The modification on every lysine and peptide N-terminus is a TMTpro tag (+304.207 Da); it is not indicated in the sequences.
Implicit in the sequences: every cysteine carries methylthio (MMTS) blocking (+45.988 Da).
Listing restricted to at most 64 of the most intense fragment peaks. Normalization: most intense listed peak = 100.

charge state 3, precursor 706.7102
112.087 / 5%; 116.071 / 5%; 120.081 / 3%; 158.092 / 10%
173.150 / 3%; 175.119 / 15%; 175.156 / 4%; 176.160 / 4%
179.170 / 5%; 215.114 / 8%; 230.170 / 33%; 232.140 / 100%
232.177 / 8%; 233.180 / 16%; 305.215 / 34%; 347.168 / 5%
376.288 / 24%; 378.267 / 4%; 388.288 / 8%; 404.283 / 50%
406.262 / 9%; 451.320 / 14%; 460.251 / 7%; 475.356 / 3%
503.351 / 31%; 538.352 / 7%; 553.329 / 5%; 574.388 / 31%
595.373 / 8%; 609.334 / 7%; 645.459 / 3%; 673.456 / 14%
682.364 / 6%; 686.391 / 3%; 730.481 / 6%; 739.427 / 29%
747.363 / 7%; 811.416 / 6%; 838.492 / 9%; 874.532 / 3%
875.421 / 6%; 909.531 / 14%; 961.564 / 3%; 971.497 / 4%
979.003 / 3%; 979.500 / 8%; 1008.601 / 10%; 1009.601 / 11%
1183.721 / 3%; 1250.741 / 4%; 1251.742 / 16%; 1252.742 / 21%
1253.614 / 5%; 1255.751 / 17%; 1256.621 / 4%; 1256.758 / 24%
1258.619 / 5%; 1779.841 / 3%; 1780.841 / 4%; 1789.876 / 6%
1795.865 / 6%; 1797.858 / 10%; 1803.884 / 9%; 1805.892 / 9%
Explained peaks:
mz,ion
112.087,R-NH3 immonium
120.081,F immonium
158.092,y1-NH3
175.119,y1
215.114,y2-NH3
232.140,y2
305.215,tag ion
347.168,y3
378.267,a1
406.262,b1
460.251,y4
553.329,b2
686.391,b6²⁺
747.363,y7
811.416,b4
875.421,y8
Hits:
1) TFEEKQGTEIDGR 99%
Modifications: only the fixed ones; Chemical formula: C79[13C]14H150N20[15N]4O31; Theoretical neutral mass: 2117.1250 Da; Precursor error: -7.7 ppm; Share of listed intensity explained: 30%; Bond coverage: 9 of 12; Taxon: Homo sapiens

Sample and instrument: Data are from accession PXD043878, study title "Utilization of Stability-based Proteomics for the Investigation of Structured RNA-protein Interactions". Species of origin: Homo sapiens. The sample: strain: LNCaP; material: nuclear lysate. Proteins were proteolysed with trypsin. Which instrument and fragmentation? Orbitrap Exploris 480 and HCD.